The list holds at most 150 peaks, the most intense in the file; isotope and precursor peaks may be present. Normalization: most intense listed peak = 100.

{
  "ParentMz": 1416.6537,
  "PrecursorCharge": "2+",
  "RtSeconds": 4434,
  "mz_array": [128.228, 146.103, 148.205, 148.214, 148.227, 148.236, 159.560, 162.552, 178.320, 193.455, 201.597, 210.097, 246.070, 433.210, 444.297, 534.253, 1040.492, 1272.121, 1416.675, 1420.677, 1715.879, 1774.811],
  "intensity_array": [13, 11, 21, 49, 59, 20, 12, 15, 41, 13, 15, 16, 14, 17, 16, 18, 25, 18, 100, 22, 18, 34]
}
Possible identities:
1. TPYATPTYYPQEPSSQFASSTFFSK (0.60)
Measured neutral mass: 2831.293 Da
Fragment annotation: b4 = 433.210, b5 = 534.253, b9-H2O = 1040.492, y13 = 1420.677, y16 = 1774.811

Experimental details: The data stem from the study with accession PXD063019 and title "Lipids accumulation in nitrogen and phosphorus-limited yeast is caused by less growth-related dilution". Species listed for the study: Yarrowia lipolytica and Rhodotorula toruloides. Recorded for this sample: strain: IFO0880; material: cells; method: label-free data-dependent acquisition, Orbitrap Fusion Lumos. Peptides were generated by digestion with trypsin. Fragmentation technique: HCD.